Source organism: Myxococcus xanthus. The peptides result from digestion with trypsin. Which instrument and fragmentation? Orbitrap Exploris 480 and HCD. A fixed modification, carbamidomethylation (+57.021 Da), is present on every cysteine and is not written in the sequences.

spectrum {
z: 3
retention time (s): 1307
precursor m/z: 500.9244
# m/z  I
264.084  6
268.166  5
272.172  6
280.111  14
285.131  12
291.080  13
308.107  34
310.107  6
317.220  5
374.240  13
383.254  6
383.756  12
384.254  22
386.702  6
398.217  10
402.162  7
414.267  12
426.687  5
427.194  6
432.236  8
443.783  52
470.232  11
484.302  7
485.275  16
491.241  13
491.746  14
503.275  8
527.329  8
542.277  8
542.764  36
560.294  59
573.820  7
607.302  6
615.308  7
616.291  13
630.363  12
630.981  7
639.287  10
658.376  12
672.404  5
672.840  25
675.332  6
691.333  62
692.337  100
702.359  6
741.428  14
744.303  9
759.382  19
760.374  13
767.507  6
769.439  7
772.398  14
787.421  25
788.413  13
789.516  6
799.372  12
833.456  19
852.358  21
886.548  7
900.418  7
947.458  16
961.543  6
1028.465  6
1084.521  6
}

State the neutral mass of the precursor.
Mass (neutral) 1499.751 Da, computed as (m/z − 1.00728) × 3.

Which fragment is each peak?
317.220 = y3; 374.240 = y4; 672.404 = y7; 787.421 = y8; 947.458 = y9; 1084.521 = y10; 542.764 = y10++; 616.291 = y11++; 672.840 = y12++; 900.418 = b8; 485.275 = y5-NH3; 607.302 = y11-H2O++; 491.241 = b9-H2O++; 491.746 = b9-H2O++ 13C

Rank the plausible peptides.
1) GVLFHCDAVQGIGK [0.99]
Probably co-isolated: FCMGAAWR (2+, m/z 499.72): 308.107 = b2; 432.236 = y3; 503.275 = y4; 560.294 = y5; 691.333 = y6